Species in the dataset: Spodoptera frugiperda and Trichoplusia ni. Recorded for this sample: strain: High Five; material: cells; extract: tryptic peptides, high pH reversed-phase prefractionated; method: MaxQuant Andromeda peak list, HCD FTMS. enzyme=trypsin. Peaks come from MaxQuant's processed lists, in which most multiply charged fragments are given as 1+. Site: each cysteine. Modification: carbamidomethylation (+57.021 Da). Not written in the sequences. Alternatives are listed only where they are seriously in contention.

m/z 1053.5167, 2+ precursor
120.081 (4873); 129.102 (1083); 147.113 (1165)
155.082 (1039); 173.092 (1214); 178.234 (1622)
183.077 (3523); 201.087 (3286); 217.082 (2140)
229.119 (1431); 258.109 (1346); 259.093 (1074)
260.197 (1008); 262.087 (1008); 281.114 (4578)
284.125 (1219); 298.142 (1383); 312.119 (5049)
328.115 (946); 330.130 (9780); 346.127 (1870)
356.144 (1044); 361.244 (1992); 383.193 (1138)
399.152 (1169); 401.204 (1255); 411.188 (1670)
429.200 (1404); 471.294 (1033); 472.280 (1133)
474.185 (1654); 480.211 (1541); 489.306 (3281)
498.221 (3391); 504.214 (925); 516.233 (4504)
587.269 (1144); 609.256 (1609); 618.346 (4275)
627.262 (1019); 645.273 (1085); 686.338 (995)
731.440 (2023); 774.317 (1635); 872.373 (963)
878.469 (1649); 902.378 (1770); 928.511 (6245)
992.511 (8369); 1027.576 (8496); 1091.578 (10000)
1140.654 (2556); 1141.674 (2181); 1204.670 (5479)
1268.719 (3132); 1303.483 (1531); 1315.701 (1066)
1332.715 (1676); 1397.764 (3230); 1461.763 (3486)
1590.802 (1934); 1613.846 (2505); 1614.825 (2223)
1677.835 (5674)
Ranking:
  EAEVSEEQIVNM[Oxidation]IEQTIK | near certain
Modified residues: oxidation on M12
Elemental formula: C88H148N22O35S
Calculated monoisotopic mass: 2105.0198 Da
Precursor error: -0.5 ppm
Share of listed intensity explained: 80%
Backbone bonds with an ion: 16 of 17
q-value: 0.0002
Protein match: Viral IAP-associated factor homolog (LOC113504833, A0A7E5WSG6)
Position in protein: 24-41
Order taken from the database: E1-A2
Peak labels: 1091.578 y9, 330.130 b3, 1027.576 y9-CH4SO, 992.511 y8, 928.511 y8-CH4SO, 1677.835 y14, 1204.670 y10, 312.119 b3-H2O, 516.233 b5, 618.346 y5, 183.077 b2-H2O, 1461.763 y12, 498.221 b5-H2O, 201.087 b2, 489.306 y4, 1397.764 y12-CH4SO, 1268.719 y11-CH4SO, 1613.846 y14-CH4SO, 217.082 int. SE, 731.440 y6, 361.244 y3, 1590.802 y13, 346.127 int. SEE, 902.378 b8, 1332.715 y11, 411.188 b4-H2O, 474.185 int. SEEQ, 878.469 y7, 774.317 b7, 229.119 int. EV, 429.200 b4, 258.109 int. EQ, 401.204 a4, 173.092 a2, 147.113 y1, 472.280 y4-NH3, 645.273 b6, 129.102 y1-H2O, 259.093 int. EE, 1315.701 y11-NH3, 471.294 y4-H2O, 627.262 b6-H2O, 260.197 y2, 262.087 int. NM[Oxidation], 328.115 int. SEE-H2O, 504.214 int. NM[Oxidation]IE